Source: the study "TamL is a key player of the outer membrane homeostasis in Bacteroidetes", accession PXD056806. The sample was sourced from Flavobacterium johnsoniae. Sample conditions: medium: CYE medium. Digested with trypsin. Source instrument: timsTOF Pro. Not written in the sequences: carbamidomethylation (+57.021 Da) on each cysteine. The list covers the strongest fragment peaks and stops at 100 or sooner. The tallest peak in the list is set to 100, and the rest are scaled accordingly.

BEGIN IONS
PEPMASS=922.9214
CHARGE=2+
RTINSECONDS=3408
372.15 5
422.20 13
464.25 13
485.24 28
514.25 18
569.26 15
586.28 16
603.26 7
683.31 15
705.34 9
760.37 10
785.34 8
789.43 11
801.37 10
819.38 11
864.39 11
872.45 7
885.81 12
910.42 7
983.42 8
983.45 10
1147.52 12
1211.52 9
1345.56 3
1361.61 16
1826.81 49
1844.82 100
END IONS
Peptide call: GEGQLTNYYNAMDNVR
Assignment confidence: 90%
Mods: none | Molecular formula: C77H117N23O28S | Calculated monoisotopic mass: 1843.8159 Da | Share of listed intensity explained: 47% | From protein: Long-chain fatty acid transport protein (Fjoh_1412, A5FK27) | Position in protein: 286-301 | Taxon: Flavobacterium johnsoniae | Observed mass: 1843.828 Da | Termini: one end was not made by the enzyme | Residues the ladder does not order: G1-G3, N7-Y9, M12-R16
Interpreted peaks:
parent 1844.82
b5 485.24
b6 586.28
b6-NH3 569.26
y7 819.38
y13++ 801.37
y6 705.34
b11 1211.52
b4 372.15